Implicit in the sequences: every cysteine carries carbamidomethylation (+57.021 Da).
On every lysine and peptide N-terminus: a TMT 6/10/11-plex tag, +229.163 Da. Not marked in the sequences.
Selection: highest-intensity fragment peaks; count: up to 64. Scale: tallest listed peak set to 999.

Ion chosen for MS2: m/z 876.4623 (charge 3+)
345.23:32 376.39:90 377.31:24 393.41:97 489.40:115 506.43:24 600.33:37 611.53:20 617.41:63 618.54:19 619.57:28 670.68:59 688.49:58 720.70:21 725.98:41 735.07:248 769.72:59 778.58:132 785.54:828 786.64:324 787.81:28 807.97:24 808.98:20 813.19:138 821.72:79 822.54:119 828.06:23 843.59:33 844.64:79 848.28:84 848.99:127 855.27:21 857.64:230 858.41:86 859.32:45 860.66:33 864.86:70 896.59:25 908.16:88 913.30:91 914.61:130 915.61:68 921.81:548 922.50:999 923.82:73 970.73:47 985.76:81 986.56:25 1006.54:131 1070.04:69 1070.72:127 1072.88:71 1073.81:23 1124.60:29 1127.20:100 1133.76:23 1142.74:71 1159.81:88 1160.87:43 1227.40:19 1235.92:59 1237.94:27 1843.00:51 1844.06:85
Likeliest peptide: DRPSYYINTESSAEPAQLK (confidence 0.99)
Modifications: only the fixed ones
Calculated monoisotopic mass: 2626.3644 Da
Mass error: +0.2 ppm
Intensity explained: 55%
Backbone bonds with an ion: 12 of 18
Source protein: Nodal modulator 3 (PAPYR_3891, A0ABQ8UQM5)
Residues: 617-635
Protein's organism: Paratrimastix pyriformis
Observed mass: 2626.365 Da
Termini: one end was not made by the enzyme
Peak annotations:
785.54 → y5
921.81 → b14^2
786.64 → y5 isotope
735.07 → b10^2
857.64 → b13^2
813.19 → b12-H2O^2
778.58 → b11^2
914.61 → y6
489.40 → y2
393.41 → y5^2
376.39 → y1
1159.81 → y9
848.28 → b5 or b13-H2O^2
985.76 → y7
1070.04 → b17^2
915.61 → y6 isotope
617.41 → y3
688.49 → y4
1843.00 → b14
970.73 → b15^2
1160.87 → y9 isotope
725.98 → b10-H2O^2
345.23 → b1
1124.60 → b7
896.59 → y6-H2O
506.43 → b6^2
377.31 → y1 isotope
618.54 → y3 isotope

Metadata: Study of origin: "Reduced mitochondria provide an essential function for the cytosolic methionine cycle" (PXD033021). Sample origin: Paratrimastix pyriformis. Recorded for this sample: material: cells; tmt channels: differential centrifugation subcellular fractions (LOPIT). Protease for the digest: trypsin. Recorded with CID fragmentation (instrument: Orbitrap Fusion). The fragment scans are low resolution (about ±0.5 m/z).